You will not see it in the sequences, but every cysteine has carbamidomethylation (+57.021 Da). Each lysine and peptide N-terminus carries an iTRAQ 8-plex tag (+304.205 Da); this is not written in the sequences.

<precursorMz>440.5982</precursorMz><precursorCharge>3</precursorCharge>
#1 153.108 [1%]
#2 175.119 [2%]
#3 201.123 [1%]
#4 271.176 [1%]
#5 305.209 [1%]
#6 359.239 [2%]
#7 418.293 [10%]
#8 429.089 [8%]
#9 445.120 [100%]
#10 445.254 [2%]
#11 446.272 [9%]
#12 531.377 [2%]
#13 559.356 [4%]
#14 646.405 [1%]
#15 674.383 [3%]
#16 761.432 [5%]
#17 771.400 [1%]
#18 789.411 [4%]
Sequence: LLDDLSALR
Assignment confidence: high
Molecular formula: C51[13C]7H102N15[15N]O18
Monoisotopic mass: 1318.7763 Da
Mass error: -2.7 ppm
Backbone bonds with an ion: 7 of 8
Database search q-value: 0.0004
Source protein: Nuclear mitotic apparatus protein 1 (Numa1, F1LW91)
Protein positions: 887-895
Measured neutral mass: 1318.773 Da
Residues the ladder does not order: A7-L8
Fragment matches:
#1 153.108 [1%] ?
#2 175.119 [2%] y1+
#3 201.123 [1%] ?
#4 271.176 [1%] y2-NH3+
#5 305.209 [1%] cleaved tag
#6 359.239 [2%] y3+
#7 418.293 [10%] b1+
#8 429.089 [8%] ?
#9 445.120 [100%] ?
#10 445.254 [2%] ?
#11 446.272 [9%] y4+
#12 531.377 [2%] b2+
#13 559.356 [4%] y5+
#14 646.405 [1%] b3+
#15 674.383 [3%] y6+
#16 761.432 [5%] b4+
#17 771.400 [1%] y7-H2O+
#18 789.411 [4%] y7+

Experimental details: The analysed material came from Rattus rattus. Sample details: material: INS-1E insulinoma cells; strain: INS-1E. Enzymatic digestion was performed using trypsin. Peptides were fragmented with HCD and the spectra were recorded on LTQ Orbitrap Velos.